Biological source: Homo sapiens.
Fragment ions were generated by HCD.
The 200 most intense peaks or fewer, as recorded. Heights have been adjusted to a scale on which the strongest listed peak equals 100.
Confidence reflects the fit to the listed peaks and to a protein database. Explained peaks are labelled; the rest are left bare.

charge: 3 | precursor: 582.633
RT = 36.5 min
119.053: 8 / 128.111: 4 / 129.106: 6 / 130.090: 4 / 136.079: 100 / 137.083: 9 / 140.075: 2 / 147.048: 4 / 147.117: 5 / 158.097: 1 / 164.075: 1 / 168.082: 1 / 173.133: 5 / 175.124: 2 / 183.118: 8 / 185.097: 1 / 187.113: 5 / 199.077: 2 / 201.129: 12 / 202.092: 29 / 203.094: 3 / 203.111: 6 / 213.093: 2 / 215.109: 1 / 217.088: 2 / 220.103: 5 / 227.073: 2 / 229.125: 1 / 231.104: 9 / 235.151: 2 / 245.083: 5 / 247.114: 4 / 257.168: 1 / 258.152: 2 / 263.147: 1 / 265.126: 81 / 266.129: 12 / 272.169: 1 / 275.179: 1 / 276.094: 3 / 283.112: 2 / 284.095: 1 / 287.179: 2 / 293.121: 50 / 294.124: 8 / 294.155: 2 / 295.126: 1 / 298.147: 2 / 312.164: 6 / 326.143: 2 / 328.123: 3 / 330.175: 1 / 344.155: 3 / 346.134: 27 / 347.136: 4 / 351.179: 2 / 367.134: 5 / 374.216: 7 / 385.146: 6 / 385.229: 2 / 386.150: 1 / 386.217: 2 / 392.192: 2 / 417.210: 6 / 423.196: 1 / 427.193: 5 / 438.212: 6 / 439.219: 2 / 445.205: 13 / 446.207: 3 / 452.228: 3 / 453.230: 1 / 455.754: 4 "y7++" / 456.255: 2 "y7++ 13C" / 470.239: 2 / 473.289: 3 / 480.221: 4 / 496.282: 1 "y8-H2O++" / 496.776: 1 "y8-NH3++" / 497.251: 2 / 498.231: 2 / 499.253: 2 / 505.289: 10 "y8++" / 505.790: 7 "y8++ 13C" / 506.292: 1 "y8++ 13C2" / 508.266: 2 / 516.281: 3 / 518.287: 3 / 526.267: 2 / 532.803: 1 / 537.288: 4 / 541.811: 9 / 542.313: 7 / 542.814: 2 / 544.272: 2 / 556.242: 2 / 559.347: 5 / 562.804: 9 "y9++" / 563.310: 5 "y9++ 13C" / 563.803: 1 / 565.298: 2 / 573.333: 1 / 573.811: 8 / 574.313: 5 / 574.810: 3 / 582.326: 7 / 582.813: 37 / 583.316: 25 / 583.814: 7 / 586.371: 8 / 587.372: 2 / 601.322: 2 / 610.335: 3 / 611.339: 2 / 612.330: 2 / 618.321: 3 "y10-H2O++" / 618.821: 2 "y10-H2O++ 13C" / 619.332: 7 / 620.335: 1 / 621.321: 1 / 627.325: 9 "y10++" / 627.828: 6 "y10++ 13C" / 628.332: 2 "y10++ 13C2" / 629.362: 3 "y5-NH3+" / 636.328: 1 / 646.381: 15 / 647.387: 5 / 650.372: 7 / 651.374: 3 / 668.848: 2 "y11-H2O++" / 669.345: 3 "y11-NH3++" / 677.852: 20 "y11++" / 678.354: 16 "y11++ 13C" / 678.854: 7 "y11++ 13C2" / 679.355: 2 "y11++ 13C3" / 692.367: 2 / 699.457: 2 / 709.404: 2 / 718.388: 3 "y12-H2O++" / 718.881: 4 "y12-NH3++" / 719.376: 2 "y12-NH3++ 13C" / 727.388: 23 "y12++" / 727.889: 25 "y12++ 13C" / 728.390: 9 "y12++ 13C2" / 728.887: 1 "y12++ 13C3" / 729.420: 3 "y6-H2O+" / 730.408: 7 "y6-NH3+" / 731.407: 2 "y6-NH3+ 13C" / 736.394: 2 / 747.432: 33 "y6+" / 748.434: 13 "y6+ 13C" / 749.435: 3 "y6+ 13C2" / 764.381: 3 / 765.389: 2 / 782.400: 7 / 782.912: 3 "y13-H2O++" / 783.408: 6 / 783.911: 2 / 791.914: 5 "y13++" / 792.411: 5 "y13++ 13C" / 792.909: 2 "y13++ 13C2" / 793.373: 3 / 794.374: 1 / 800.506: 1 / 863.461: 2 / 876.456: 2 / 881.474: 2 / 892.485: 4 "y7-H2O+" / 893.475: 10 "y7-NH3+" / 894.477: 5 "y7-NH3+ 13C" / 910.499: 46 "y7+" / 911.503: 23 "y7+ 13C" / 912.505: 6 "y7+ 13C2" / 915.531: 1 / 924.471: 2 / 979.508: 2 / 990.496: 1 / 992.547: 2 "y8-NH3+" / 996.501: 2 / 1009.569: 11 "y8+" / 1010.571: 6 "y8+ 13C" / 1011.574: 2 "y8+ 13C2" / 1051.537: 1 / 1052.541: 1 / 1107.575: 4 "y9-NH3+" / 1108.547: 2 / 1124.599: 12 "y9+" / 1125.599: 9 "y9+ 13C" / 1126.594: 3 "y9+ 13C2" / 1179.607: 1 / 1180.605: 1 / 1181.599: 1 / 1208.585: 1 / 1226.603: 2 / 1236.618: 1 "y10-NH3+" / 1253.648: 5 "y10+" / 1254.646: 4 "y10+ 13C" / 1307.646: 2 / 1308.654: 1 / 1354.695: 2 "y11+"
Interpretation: YEVTEDVYTSRKKQ
Reliability: 99%
Calculated mass: 1744.8632 Da
Matched intensity: 34%
Bond coverage: 8 of 13
Protein match: DCC-interacting protein 13-alpha (APPL1, Q9UKG1)
Protein positions: 161-174
Protein's organism: Homo sapiens
Stretches of unproven order: T9-Q14